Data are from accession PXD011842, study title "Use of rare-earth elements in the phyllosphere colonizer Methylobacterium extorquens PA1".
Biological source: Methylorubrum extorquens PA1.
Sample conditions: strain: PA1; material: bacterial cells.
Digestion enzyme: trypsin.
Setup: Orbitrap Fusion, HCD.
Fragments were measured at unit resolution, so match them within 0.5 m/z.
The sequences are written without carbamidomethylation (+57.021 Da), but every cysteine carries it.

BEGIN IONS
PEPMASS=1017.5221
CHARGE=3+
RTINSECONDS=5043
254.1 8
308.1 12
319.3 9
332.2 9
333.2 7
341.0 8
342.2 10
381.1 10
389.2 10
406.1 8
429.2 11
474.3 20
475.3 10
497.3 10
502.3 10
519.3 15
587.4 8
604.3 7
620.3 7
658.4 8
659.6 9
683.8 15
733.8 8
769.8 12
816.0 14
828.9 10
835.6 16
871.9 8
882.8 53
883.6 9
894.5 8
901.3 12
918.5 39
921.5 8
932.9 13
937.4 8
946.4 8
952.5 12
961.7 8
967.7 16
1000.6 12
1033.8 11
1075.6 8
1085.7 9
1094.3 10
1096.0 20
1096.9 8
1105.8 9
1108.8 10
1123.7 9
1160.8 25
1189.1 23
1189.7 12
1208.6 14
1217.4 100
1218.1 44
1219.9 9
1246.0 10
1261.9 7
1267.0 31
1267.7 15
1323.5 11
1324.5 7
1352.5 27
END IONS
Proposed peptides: {"NAYGLVGGEANAVAPGARPLSSMTPTFVFR": 0.90}
Mods: none
Precursor mass error: +0.0 ppm
Share of listed intensity explained: 40%
Bonds covered: 7 of 29
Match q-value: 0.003
Precursor neutral mass: 3049.544 Da
Residues whose order the peaks leave open: N1-G4, G7-E9, A10-A12, A14-S21, S22-R30
Peak assignments: 1217.4 = y24++; 882.8 = y16++ or y26+++; 918.5 = y17++; 1267.0 = y25++; 1096.0 = y21++; 967.7 = y18++; 1267.7 = y11-H2O; 683.8 = b15-H2O++; 519.3 = b5; 1323.5 = y26++; 502.3 = b5-NH3; 389.2 = b4-NH3; 1085.7 = y9; 332.2 = b3-NH3; 658.4 = b7-NH3; 406.1 = b4